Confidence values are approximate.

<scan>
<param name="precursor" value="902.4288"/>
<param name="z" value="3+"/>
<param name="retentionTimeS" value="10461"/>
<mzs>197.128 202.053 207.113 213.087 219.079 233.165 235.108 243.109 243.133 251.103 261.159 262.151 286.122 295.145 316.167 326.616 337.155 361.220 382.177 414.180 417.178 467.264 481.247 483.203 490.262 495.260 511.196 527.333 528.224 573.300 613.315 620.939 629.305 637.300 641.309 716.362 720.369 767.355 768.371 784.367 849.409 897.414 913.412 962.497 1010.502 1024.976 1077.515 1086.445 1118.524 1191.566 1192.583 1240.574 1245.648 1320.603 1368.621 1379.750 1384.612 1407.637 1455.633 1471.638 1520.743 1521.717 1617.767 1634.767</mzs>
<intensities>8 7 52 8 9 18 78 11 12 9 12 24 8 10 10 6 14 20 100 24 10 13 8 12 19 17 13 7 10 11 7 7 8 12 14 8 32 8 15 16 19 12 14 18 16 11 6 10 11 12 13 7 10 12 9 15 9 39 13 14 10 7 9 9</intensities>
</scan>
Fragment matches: 382.18 (b3) | 235.11 (b2) | 207.11 (a2) | 262.15 (y2) | 361.22 (y3) | 490.26 (y4) | 495.26 (b4) | 1010.50 (y8) | 768.37 (y6) | 467.26 (a4) | 1455.63 (y12) | 897.41 (y7) | 1368.62 (y11)
Likeliest peptide: SFFIVPGM(+15.99)QNLSENDLEFMEVSR (prob. 0.55); SFFIVPGMQNLSENDLEFM(+15.99)EVSR (prob. 0.45)
Measured neutral mass: 2704.265 Da

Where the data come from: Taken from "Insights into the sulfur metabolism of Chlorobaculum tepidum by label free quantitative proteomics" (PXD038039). Derived from Chlorobaculum tepidum TLS. Digestion of the proteins employed trypsin. The fragments were produced by HCD.